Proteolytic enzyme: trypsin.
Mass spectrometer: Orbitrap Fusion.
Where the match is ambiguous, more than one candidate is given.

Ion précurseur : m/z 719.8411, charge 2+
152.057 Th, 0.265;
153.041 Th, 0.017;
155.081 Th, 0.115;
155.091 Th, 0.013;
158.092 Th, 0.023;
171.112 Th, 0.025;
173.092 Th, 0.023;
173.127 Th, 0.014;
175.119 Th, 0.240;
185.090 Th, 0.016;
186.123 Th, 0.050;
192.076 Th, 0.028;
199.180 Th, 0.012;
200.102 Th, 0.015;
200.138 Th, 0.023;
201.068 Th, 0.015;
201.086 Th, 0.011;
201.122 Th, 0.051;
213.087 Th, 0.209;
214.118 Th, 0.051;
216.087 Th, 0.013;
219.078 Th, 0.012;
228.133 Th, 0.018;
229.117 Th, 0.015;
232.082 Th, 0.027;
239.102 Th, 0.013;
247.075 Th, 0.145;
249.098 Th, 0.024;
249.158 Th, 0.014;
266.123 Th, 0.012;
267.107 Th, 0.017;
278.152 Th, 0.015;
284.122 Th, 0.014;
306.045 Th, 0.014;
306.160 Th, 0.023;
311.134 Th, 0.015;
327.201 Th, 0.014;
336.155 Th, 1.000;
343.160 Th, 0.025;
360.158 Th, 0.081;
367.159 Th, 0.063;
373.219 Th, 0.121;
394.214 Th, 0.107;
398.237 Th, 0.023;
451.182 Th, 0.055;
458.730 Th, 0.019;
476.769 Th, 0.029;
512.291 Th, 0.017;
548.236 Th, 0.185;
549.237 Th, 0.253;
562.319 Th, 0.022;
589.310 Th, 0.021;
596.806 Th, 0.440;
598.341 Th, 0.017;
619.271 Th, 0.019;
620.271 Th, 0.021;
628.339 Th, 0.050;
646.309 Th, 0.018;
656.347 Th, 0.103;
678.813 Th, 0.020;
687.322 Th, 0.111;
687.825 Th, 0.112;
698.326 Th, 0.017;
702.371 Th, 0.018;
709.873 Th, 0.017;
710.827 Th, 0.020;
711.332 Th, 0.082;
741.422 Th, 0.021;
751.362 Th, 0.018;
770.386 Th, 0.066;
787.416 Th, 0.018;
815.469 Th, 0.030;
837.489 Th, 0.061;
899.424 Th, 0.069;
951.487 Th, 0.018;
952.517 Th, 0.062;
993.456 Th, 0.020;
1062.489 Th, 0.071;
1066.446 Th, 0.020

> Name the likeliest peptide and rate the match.
MDIYENGSRPTR (99%)

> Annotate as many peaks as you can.
158.09 y1-NH3
175.12 y1
219.08 a2
247.08 b2
360.16 b3
373.22 y3
394.21 y7++
458.73 y8++
512.29 y4-NH3
596.81 y10++
598.34 y5-H2O
656.35 y6-NH3
710.83 precursor-H2O++
711.33 precursor-NH3++
770.39 y7-NH3
787.42 y7
899.42 y8-NH3
1062.49 y9-NH3

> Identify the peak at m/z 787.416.
mz=787.416; ion=y7; description=the last 7 residues (NGSRPTR), charge 1+